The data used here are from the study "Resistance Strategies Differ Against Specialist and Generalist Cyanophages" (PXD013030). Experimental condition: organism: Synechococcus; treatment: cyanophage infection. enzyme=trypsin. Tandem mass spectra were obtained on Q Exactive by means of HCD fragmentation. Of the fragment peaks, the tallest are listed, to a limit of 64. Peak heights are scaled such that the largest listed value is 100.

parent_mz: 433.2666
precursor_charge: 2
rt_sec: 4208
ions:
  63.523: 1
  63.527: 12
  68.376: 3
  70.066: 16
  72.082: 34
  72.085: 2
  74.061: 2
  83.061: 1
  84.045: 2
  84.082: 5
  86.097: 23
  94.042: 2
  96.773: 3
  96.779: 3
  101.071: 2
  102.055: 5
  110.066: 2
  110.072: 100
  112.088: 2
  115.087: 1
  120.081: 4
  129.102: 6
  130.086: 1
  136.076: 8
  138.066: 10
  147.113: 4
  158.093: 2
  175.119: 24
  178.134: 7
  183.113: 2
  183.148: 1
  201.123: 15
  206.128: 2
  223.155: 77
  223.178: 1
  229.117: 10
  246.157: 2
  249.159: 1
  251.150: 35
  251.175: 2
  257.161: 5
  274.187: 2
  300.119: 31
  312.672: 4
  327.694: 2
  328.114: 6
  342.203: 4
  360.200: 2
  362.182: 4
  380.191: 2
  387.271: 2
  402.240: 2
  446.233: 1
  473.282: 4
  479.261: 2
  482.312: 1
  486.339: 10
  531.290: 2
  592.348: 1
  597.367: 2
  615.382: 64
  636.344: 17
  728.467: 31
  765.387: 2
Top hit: HIEVIVR
How sure: low
Lower-ranked matches: HLEVIVR [low]
Neutral mass: 864.519 Da
Fragment annotation (first sequence):
  175.119 y1
  274.187 y2
  387.271 y3
  486.339 y4
  615.382 y5
  728.467 y6
  251.150 b2
  380.191 b3
  479.261 b4
  592.348 b5
  158.093 y1-NH3
  257.161 y2-NH3
  597.367 y5-H2O
  362.182 b3-H2O
  223.155 a2
  201.123 internal EV-CO
  229.117 internal EV
  342.203 internal IEV
  72.082 imm. V
  84.045 imm. E-H2O
  86.097 imm. L/I
  102.055 imm. E
  110.072 imm. H
  112.088 imm. R-NH3